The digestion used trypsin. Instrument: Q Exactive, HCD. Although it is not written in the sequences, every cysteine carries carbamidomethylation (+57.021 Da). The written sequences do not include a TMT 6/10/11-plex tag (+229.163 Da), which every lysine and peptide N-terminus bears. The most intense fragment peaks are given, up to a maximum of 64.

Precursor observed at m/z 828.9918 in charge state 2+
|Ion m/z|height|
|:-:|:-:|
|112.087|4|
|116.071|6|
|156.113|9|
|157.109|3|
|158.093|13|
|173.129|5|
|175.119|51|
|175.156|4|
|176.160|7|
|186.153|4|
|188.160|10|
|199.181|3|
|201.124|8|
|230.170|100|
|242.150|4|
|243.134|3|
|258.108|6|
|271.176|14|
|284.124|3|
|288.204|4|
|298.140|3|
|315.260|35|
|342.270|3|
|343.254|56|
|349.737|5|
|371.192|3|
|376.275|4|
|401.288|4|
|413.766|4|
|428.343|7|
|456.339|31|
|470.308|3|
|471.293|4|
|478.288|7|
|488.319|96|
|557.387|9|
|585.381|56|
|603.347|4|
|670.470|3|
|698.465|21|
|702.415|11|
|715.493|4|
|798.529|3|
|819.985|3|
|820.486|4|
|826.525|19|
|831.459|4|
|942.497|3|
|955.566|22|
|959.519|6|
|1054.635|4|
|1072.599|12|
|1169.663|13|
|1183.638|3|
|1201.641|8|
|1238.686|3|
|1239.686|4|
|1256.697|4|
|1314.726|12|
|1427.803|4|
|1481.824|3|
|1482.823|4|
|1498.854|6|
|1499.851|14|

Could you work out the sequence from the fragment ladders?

From precursor m/z 828.9918 and charge 2+, the neutral mass comes to 1655.969 Da.

y-ion ladder, read starting at the C-terminus, from H2O plus a proton (19.018):
y1 175.119: +156.101 = R
y2 288.204: +113.085 = L/I
y3 401.288: +113.084 = L/I
y4 488.319: +87.031 = S
y5 603.347: +115.028 = D
y6 702.415: +99.068 = V
y7 831.459: +129.044 = E
y8 959.519: +128.060 = Q
y9 1072.599: +113.080 = L/I
y10 1201.641: +129.042 = E
y11 1314.726: +113.085 = L/I
Final y -> MH+: 342.25 = L/I with the terminal +229.16

Stepping through the b ions from the N-terminus, beginning from a proton (1.007):
b1 343.254: +342.247 = L/I with the terminal +229.16
b2 456.339: +113.085 = L/I
b3 585.381: +129.042 = E
b4 698.465: +113.084 = L/I
b5 826.525: +128.060 = Q
b6 955.566: +129.041 = E
b7 1054.635: +99.069 = V
b8 1169.663: +115.028 = D
b9 1256.697: +87.034 = S
Delta (MH+ - H2O - last b): 382.27 = an unread stretch

It matches LLELQEVDSLLR, which is 1655.966 Da by calculation. The ladders do not distinguish L from I.

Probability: 99%
Peaks accounted for: 175.119 y1 | 288.204 y2 | 401.288 y3 | 488.319 y4 | 603.347 y5 | 702.415 y6 | 831.459 y7 | 959.519 y8 | 1072.599 y9 | 1201.641 y10 | 1314.726 y11 | 343.254 b1 | 456.339 b2 | 585.381 b3 | 698.465 b4 | 826.525 b5 | 955.566 b6 | 1054.635 b7 | 1169.663 b8 | 1256.697 b9 | 157.109 y1-H2O | 158.093 y1-NH3 | 271.176 y2-NH3 | 470.308 y4-H2O | 471.293 y4-NH3 | 942.497 y8-NH3 | 1183.638 y10-H2O | 1238.686 b9-H2O | 315.260 a1 | 428.343 a2 | 557.387 a3 | 670.470 a4 | 798.529 a5 | 819.985 prec-H2O++ | 173.129 internal SL-CO | 201.124 internal SL | 242.150 internal LQ | 243.134 internal LE | 258.108 internal QE | 371.192 internal ELQ | 112.087 imm(R-NH3) | 230.170 intact tag | 820.486 prec-H2O++ 13C | 1239.686 b9-H2O 13C